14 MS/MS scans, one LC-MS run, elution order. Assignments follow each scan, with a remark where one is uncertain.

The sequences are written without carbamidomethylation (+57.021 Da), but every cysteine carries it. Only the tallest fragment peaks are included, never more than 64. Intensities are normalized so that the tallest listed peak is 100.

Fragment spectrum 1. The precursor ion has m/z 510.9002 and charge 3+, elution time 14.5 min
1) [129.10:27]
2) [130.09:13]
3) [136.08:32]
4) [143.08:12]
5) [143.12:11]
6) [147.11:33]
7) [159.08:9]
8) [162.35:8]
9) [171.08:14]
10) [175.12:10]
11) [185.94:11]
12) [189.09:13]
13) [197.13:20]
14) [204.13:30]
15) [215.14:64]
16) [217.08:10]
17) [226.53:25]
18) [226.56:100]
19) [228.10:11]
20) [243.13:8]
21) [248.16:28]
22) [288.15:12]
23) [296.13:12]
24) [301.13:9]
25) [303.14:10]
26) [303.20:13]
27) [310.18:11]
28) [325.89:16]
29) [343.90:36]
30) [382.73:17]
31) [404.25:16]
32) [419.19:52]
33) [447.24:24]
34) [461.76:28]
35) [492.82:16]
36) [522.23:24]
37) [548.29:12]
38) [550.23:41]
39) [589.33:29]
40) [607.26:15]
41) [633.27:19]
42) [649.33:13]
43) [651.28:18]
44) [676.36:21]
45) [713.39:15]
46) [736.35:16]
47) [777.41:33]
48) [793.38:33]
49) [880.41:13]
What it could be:
  RMMMTSGSTTHYK (confidence 99%)
Modified residues: none
Monoisotopic mass: 1529.6789 Da
Measured neutral mass: 1529.679 Da
Peak identities: 147.11 y1, 310.18 y2, 447.24 y3, 548.29 y4, 649.33 y5, 736.35 y6, 793.38 y7, 880.41 y8, 288.15 b2, 419.19 b3, 550.23 b4, 651.28 b5, 129.10 y1-H2O, 130.09 y1-NH3, 633.27 b5-H2O, 522.23 a4, 136.08 immonium Y

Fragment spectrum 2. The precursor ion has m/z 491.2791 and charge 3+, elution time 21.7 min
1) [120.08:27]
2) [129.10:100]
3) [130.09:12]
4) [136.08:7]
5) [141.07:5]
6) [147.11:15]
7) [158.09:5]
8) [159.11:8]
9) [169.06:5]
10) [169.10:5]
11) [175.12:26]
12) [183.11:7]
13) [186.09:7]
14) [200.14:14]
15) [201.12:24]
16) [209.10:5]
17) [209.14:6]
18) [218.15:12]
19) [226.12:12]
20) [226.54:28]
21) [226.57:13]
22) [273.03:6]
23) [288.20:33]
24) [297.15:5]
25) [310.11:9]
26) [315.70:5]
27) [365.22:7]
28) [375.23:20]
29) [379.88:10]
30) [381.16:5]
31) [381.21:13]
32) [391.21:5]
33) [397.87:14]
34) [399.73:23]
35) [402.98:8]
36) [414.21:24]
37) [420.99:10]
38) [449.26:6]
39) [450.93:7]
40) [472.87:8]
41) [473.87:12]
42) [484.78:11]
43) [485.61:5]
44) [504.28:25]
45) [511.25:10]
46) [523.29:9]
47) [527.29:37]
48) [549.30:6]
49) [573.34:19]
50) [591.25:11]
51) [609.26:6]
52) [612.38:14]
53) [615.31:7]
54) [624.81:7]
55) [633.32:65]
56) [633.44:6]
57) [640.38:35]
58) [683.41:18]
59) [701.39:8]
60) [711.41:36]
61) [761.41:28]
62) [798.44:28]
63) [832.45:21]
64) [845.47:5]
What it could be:
  RQELLAKEESLR (confidence 99%)
Modified residues: none
Monoisotopic mass: 1470.8154 Da
Measured neutral mass: 1470.815 Da
Peak identities: 175.12 y1, 288.20 y2, 375.23 y3, 504.28 y4, 633.32 y5, 761.41 y6, 381.21 y6^2, 832.45 y7, 414.21 b3, 527.29 b4, 640.38 b5, 711.41 b6, 484.78 b8^2, 549.30 b9^2, 158.09 y1-NH3, 615.31 y5-H2O, 612.38 a5, 683.41 a6, 485.61 parent-NH3^3, 183.11 int SL-H2O, 200.14 int AK, 201.12 int SL

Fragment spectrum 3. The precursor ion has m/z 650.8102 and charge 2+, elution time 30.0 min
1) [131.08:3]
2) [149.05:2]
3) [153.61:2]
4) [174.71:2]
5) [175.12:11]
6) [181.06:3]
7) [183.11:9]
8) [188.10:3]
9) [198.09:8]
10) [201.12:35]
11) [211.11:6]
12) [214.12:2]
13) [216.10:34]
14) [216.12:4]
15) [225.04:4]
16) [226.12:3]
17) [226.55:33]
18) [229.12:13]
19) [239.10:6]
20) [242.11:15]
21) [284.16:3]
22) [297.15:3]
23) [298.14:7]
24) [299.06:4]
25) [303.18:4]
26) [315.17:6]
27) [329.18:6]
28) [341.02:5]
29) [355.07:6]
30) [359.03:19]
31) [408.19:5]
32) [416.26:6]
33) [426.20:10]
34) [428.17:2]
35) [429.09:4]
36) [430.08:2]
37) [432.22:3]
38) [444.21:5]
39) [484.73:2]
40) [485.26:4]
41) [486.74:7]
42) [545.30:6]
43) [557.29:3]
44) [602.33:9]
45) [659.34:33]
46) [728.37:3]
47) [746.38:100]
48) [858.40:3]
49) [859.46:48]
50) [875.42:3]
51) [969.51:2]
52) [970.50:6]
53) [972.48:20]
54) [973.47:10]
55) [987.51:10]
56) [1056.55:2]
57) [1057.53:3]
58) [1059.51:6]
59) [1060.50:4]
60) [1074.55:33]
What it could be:
  [Acetyl]-AQSPQSDIQER (confidence 90%)
Modified residues: acetylation on the N-terminus
Monoisotopic mass: 1299.6055 Da
Measured neutral mass: 1299.606 Da
Peak identities: 175.12 y1, 432.22 y3, 545.30 y4, 875.42 y7, 972.48 y8, 486.74 y8^2, 1059.51 y9, 242.11 b2, 426.20 b4, 858.40 y7-NH3, 408.19 b4-H2O, 214.12 a2

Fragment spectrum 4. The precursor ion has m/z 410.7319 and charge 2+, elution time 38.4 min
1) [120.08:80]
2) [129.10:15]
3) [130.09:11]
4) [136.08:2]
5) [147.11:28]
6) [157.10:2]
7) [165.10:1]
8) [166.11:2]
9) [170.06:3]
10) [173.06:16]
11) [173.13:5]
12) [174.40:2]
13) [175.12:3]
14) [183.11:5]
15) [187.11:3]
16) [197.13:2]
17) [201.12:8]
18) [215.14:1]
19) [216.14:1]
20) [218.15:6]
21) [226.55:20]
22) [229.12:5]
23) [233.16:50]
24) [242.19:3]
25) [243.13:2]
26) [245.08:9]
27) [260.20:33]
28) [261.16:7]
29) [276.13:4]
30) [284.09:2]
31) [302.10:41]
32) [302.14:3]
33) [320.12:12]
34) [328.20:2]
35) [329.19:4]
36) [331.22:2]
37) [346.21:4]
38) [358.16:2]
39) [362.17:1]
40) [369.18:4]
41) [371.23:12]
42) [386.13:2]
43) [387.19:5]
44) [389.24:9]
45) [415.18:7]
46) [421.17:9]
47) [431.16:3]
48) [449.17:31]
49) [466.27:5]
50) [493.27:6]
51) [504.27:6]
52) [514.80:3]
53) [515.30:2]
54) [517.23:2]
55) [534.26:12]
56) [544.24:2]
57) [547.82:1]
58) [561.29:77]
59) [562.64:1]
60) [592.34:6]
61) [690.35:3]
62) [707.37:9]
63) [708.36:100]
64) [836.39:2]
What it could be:
  LDVFQAK (confidence 99%)
Modified residues: none
Monoisotopic mass: 819.4491 Da
Measured neutral mass: 819.449 Da
Peak identities: 147.11 y1, 218.15 y2, 346.21 y3, 493.27 y4, 592.34 y5, 707.37 y6, 229.12 b2, 129.10 y1-H2O, 130.09 y1-NH3, 328.20 y3-H2O, 329.19 y3-NH3, 690.35 y6-NH3, 201.12 a2, 362.17 int DVF, 120.08 immonium F

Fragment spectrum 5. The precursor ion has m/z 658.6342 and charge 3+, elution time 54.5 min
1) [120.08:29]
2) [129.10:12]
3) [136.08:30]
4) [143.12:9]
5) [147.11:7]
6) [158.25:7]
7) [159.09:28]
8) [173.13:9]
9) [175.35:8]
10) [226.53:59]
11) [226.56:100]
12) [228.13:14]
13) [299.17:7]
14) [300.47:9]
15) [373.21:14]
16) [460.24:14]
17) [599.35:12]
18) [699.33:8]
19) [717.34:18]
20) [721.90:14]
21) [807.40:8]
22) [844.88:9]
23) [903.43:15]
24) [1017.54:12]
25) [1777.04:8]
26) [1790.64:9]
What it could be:
  EAQHELFSEWEQSPEK (confidence 90%)
Modified residues: none
Monoisotopic mass: 1972.8803 Da
Measured neutral mass: 1972.881 Da
Peak identities: 147.11 y1, 373.21 y3, 460.24 y4, 717.34 y6, 903.43 y7, 129.10 y1-H2O, 699.33 y6-H2O, 120.08 immonium F, 159.09 immonium W

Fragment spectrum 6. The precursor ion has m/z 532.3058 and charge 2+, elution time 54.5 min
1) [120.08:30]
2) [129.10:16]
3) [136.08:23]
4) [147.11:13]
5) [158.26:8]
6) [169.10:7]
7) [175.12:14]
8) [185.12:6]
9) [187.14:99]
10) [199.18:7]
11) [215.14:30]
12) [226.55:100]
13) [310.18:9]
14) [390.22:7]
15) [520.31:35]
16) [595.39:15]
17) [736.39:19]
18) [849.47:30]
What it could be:
  TIITDPLYK (confidence 99%)
Modified residues: none
Monoisotopic mass: 1062.5961 Da
Measured neutral mass: 1062.597 Da
Peak identities: 147.11 y1, 310.18 y2, 520.31 y4, 736.39 y6, 849.47 y7, 215.14 b2, 129.10 y1-H2O, 187.14 a2, 136.08 immonium Y

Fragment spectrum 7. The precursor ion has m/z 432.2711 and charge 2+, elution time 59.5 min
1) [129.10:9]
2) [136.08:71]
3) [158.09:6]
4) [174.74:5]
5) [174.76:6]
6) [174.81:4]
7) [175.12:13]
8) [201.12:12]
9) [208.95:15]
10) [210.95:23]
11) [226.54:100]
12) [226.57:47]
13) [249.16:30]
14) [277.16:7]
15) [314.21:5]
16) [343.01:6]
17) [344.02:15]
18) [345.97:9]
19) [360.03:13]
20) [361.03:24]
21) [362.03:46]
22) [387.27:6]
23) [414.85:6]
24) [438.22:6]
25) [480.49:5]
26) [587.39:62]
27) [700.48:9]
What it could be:
  YLSLLVR (confidence 90%)
Modified residues: none
Monoisotopic mass: 862.5276 Da
Measured neutral mass: 862.528 Da
Peak identities: 175.12 y1, 387.27 y3, 587.39 y5, 700.48 y6, 277.16 b2, 158.09 y1-NH3, 249.16 a2, 314.21 int LSL, 136.08 immonium Y

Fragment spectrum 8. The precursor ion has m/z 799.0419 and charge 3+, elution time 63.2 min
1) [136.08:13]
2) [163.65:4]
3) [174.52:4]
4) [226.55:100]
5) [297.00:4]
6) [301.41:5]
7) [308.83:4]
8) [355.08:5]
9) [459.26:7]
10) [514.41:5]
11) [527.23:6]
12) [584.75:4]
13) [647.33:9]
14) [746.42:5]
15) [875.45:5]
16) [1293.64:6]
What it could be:
  YTDFVYQNAPGTYEVTSPTNK (confidence 60%)
Measured neutral mass: 2394.104 Da
Peak identities: 459.26 y4, 647.33 y6, 875.45 y8, 1293.64 y12, 136.08 immonium Y

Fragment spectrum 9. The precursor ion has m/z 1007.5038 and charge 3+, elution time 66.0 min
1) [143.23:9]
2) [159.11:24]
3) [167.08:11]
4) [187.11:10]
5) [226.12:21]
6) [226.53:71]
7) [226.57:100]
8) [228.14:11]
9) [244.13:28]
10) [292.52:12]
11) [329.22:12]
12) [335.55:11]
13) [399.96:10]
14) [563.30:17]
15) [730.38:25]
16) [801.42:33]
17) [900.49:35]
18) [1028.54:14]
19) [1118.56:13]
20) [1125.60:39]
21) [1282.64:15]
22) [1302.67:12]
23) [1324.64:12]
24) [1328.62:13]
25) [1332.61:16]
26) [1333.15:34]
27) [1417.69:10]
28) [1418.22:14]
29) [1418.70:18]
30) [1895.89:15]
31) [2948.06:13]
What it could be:
  SVGITMLNERPEYGYANPQVAANEQIR (confidence 90%)
Modified residues: none
Monoisotopic mass: 3019.4822 Da
Measured neutral mass: 3019.490 Da
Peak identities: 730.38 y6, 801.42 y7, 900.49 y8, 1028.54 y9, 1125.60 y10, 563.30 y10^2, 1417.69 y25^2, 187.11 b2, 244.13 b3, 1895.89 b17, 226.12 b3-H2O, 159.11 a2

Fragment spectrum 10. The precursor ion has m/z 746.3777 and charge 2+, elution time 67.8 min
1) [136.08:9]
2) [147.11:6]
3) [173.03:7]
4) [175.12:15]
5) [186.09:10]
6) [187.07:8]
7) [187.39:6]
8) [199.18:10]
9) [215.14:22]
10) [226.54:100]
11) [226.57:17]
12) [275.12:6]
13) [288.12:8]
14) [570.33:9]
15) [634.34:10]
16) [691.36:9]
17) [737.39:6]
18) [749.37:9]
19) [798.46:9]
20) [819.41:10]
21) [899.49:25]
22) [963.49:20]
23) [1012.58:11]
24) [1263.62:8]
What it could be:
  AGGETLTLDQLAM[Oxidation]R (confidence 90%)
Modified residues: oxidation on M13
Monoisotopic mass: 1490.7399 Da
Measured neutral mass: 1490.741 Da
Peak identities: 175.12 y1, 634.34 y5, 749.37 y6, 963.49 y8, 186.09 b3, 899.49 y8-CH4SO, 1012.58 y9-CH4SO

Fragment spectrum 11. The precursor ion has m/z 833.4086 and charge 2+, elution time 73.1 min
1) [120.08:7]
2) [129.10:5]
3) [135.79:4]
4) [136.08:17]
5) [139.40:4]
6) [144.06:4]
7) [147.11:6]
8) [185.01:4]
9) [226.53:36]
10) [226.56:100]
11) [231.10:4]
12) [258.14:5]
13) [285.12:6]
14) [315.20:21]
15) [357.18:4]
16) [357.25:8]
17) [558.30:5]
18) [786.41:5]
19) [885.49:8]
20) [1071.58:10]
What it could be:
  GSGTYESVVLDGWPAK (confidence 90%)
Modified residues: none
Monoisotopic mass: 1664.8046 Da
Measured neutral mass: 1664.803 Da
Peak identities: 147.11 y1, 315.20 y3, 558.30 y5, 786.41 y7, 885.49 y8, 1071.58 y10, 129.10 y1-H2O, 285.12 b4-H2O, 136.08 immonium Y

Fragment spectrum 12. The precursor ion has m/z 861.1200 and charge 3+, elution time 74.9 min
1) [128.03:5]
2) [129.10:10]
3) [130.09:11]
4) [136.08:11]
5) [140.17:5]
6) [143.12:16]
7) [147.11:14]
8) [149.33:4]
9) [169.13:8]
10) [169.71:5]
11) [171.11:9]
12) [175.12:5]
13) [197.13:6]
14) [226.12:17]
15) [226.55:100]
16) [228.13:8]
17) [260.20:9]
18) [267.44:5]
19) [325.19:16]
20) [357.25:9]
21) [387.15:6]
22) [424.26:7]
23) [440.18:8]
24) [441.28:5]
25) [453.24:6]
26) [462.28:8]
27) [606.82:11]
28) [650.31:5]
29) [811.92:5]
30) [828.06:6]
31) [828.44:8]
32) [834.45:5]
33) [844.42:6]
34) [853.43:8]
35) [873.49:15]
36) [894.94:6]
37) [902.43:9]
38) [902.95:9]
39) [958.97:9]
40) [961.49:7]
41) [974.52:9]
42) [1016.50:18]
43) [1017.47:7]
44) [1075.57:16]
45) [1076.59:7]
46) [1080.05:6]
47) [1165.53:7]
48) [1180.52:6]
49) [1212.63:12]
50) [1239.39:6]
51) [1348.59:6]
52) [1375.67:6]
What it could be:
  VPQVQLIGNGTVYNHEGLAEAMLK (confidence 90%)
Modified residues: none
Monoisotopic mass: 2580.3370 Da
Measured neutral mass: 2580.338 Da
Peak identities: 147.11 y1, 260.20 y2, 462.28 y4, 961.49 y9, 1375.67 y12, 902.43 y17^2, 958.97 y18^2, 197.13 b2, 325.19 b3, 424.26 b4, 129.10 y1-H2O, 130.09 y1-NH3, 894.94 b17-H2O^2, 169.13 a2, 453.24 int PQVQ, 136.08 immonium Y

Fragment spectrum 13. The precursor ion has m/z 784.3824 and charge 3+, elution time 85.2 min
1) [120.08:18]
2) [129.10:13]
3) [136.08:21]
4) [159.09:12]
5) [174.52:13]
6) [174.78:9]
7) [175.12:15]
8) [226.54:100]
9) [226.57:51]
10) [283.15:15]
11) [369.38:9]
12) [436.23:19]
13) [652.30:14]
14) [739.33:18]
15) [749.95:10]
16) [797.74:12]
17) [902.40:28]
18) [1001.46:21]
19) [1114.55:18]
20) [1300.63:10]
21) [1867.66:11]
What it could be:
  YFAAQSLDNQVLVYSTDNFR (confidence 90%)
Modified residues: none
Monoisotopic mass: 2350.1230 Da
Measured neutral mass: 2350.125 Da
Peak identities: 175.12 y1, 436.23 y3, 652.30 y5, 739.33 y6, 902.40 y7, 1001.46 y8, 1114.55 y9, 283.15 a2, 120.08 immonium F, 136.08 immonium Y

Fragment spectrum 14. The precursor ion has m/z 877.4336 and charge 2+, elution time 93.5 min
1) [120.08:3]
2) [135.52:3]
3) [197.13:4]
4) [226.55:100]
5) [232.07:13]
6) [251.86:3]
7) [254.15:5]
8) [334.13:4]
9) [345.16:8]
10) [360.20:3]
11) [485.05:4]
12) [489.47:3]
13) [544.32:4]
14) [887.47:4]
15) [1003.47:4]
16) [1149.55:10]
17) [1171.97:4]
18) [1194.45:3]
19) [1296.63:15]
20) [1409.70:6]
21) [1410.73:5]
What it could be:
  ACIIFFDEVDAIGGAR (confidence 90%)
Modified residues: only the fixed ones
Monoisotopic mass: 1752.8505 Da
Measured neutral mass: 1752.853 Da
Peak identities: 360.20 y4, 544.32 y6, 887.47 y9, 1149.55 y11, 1296.63 y12, 1409.70 y13, 232.07 b2, 345.16 b3, 120.08 immonium F

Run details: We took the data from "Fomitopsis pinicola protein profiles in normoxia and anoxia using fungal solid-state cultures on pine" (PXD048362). The sample is from Fomitopsis pinicola. Proteins run briefly into SDS-PAGE, excised as a single band, trypsin digested; peptides analysed by LC-MS/MS on an Orbitrap (Q-Exactive HF / Exploris 480). Proteins were digested with trypsin. The data come from Orbitrap Exploris 480.